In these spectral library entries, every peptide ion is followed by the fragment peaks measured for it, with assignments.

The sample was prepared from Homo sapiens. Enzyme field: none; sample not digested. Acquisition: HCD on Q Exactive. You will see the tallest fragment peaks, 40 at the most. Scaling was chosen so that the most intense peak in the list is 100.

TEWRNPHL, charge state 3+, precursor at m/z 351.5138
-----
  [74.061, 64%] a1
  [84.045, 47%] imm. E-H2O
  [84.081, 18%]
  [86.097, 100%] imm. L/I
  [102.055, 16%] imm. E
  [102.092, 9%]
  [104.071, 28%]
  [110.072, 27%] imm. H
  [120.081, 10%]
  [122.081, 14%]
  [123.117, 14%]
  [129.102, 24%]
  [132.102, 18%] y1
  [140.071, 13%]
  [143.094, 9%]
  [147.102, 18%]
  [159.077, 11%]
  [159.092, 9%] imm. W
  [168.065, 12%]
  [185.092, 13%]
  [187.096, 7%]
  [193.139, 14%]
  [202.106, 10%]
  [203.102, 35%] a2
  [231.097, 10%] b2
  [234.178, 7%]
  [269.161, 10%] y2
  [271.177, 14%]
  [302.195, 7%]
  [332.177, 42%]
  [334.150, 8%]
  [346.174, 14%]
  [355.180, 10%]
  [366.214, 8%] y3
  [387.694, 27%]
  [396.699, 26%]
  [410.696, 12%]
  [411.722, 57%] y6^2
  [467.238, 19%] y7-H2O^2
  [476.245, 34%] y7^2
-----
Certainty: very strong, 99%

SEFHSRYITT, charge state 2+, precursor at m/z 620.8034
-----
  [86.097, 100%] imm. L/I
  [102.055, 24%] y1-H2O
  [104.071, 65%]
  [110.072, 63%] imm. H
  [120.081, 34%] imm. F
  [122.081, 41%]
  [129.102, 83%]
  [132.102, 22%]
  [136.076, 24%] imm. Y
  [147.102, 28%]
  [189.087, 23%] a2
  [203.103, 22%] y2-H2O
  [217.082, 37%] b2
  [221.113, 21%] y2
  [223.075, 20%]
  [240.135, 19%]
  [267.108, 18%]
  [331.139, 35%]
  [387.680, 33%]
  [437.214, 21%]
  [439.229, 32%] y7^2
  [454.205, 35%] b7^2
  [496.753, 21%]
  [510.753, 21%] b8^2
  [512.767, 23%] y8^2
  [561.271, 25%] b9^2
  [561.819, 16%]
  [570.321, 81%]
  [602.340, 21%]
  [603.315, 16%]
  [607.324, 23%]
  [611.345, 47%]
  [611.834, 41%]
  [661.268, 24%]
  [706.391, 15%]
  [740.394, 40%] y6
  [774.353, 15%]
  [873.424, 17%]
  [877.449, 16%] y7
  [1020.497, 18%] b8
-----
Certainty: very strong, 99%

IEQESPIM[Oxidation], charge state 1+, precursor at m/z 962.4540
-----
  [70.066, 6%] imm. P
  [84.081, 4%]
  [85.029, 3%]
  [86.097, 11%] imm. L/I
  [101.071, 6%] imm. Q
  [107.048, 4%]
  [107.057, 6%]
  [126.055, 5%]
  [129.102, 6%]
  [138.055, 10%]
  [147.102, 5%]
  [163.060, 3%]
  [166.053, 22%] y1
  [168.066, 8%]
  [183.149, 9%] PI-CO internal
  [186.076, 4%]
  [204.087, 26%]
  [211.144, 15%] PI internal
  [240.098, 4%] EQ-H2O internal
  [258.109, 8%] EQ internal
  [279.137, 6%] y2
  [298.176, 3%] SPI internal
  [312.193, 4%] y3-CH4SO
  [315.131, 3%]
  [327.129, 3%] QES-H2O internal
  [345.140, 7%] QES internal
  [371.193, 5%] b3
  [376.190, 100%] y3
  [378.186, 4%]
  [384.224, 6%]
  [414.199, 3%]
  [463.223, 26%] y4
  [500.235, 3%] b4
  [549.304, 15%]
  [587.264, 4%] b5
  [684.318, 3%] b6
  [685.317, 4%]
  [938.535, 4%]
  [945.429, 9%] precursor-NH3
  [946.444, 3%]
-----
Certainty: very strong, 99%

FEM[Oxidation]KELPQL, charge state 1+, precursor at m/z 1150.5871
-----
  [84.082, 14%] imm. K-NH3
  [86.097, 8%] imm. L/I
  [129.102, 14%]
  [131.071, 5%]
  [147.102, 24%]
  [212.140, 6%]
  [226.119, 8%] PQ internal
  [276.138, 19%] M[Oxidation]K internal
  [277.119, 7%] b2
  [357.213, 27%] y3
  [405.181, 6%] EM[Oxidation]K internal
  [424.154, 21%] b3
  [441.183, 5%]
  [470.298, 12%] y4
  [488.253, 5%] b4-CH4SO
  [518.262, 11%] M[Oxidation]KEL internal
  [552.251, 17%] b4
  [577.826, 7%]
  [599.280, 8%]
  [617.292, 16%] b5-CH4SO
  [663.279, 16%] b5-H2O
  [675.291, 7%]
  [681.292, 45%] b5
  [712.368, 7%]
  [730.377, 53%] b6-CH4SO
  [766.378, 14%] a6
  [776.359, 9%] b6-H2O
  [794.375, 100%] b6
  [803.359, 5%]
  [959.537, 6%]
  [997.502, 11%]
  [1019.493, 7%] b8
  [1020.494, 9%] b8 iso1
  [1042.495, 6%]
  [1054.536, 6%]
  [1086.589, 19%] precursor-CH4SO
  [1087.590, 39%]
  [1133.586, 7%]
  [1134.571, 7%]
  [1172.619, 7%]
-----
Certainty: very strong, 99%